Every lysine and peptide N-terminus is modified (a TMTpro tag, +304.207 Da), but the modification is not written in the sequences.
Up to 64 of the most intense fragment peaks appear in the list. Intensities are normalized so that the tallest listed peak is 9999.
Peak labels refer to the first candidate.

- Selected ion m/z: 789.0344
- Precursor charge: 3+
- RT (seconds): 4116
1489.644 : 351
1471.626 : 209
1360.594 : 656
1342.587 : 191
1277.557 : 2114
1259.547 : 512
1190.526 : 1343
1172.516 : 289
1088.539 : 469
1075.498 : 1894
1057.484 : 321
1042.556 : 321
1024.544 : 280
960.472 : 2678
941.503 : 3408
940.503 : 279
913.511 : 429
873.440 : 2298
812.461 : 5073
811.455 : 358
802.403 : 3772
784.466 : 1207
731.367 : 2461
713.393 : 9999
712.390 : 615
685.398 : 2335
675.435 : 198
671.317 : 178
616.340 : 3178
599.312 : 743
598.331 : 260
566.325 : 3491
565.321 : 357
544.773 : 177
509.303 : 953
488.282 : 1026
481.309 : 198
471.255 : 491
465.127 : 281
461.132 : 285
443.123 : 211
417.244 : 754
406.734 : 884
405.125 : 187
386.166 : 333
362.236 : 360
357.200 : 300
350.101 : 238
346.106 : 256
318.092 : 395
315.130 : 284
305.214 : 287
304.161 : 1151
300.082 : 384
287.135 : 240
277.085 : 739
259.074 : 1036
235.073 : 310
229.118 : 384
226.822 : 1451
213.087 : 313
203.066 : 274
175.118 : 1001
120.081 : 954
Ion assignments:
y1 +R: 175.12
y2 +E: 304.16
y3 +I: 417.24
y4 +A: 488.28
y5 +Q: 616.34
y6 +D: 731.37
y7 +A: 802.40
y8 +A: 873.44
y9 +S: 960.47
y10 +D: 1075.50
y11 +D: 1190.53
y12 +S: 1277.56
b1 +G: 362.24
b2 +F: 509.30
b3 +G: 566.33
b4 +F: 713.39
b5 +V: 812.46
b6 +E: 941.50
b7 +M[Oxidation]: 1088.54
y2-NH3: 287.14
y4-NH3: 471.26
y5-H2O: 598.33
y5-NH3: 599.31
y10-H2O: 1057.48
y11-H2O: 1172.52
y12-H2O: 1259.55
y13-CH4SO: 1360.59
y14-CH4SO: 1489.64
b7-CH4SO: 1024.54
a2: 481.31
a4: 685.40
a5: 784.47
a6: 913.51
int(SD): 203.07
int(VE): 229.12
int(M[Oxidation]S): 235.07
int(EM[Oxidation]-H2O): 259.07
int(EM[Oxidation]): 277.09
int(SDD-H2O): 300.08
int(ADQ): 315.13
int(SDD): 318.09
int(M[Oxidation]SD): 350.10
int(AADQ): 386.17
int(SDDS): 405.13
int(M[Oxidation]SDD): 465.13
imm(F): 120.08
whole tag: 305.21
Putative peptide: GFGFVEM[Oxidation]SDDSAADQAIER
Match confidence: 99%
Modified residues: oxidation on M7; Molecular formula: C94[13C]7H154N24[15N]2O37S; Monoisotopic mass: 2364.0864 Da; Bonds covered: 18 of 18; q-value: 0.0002; Protein: RNA-binding protein (rbp, Q6MQW4); Position in protein: 45-63; Organism: Bdellovibrio bacteriovorus; Order not shown by the fragments: none

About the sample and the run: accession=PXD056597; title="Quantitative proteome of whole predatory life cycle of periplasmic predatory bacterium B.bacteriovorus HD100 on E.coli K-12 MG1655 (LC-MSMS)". The sample derives from Bdellovibrio bacteriovorus HD100. Recorded for this sample: strain: HD100 and K-12 MG1655; material: cell pellet; genotype: wild type; medium: Ca/HEPES buffer. The peptides come from proteins digested with trypsin. The peptides were measured on Orbitrap Fusion Lumos.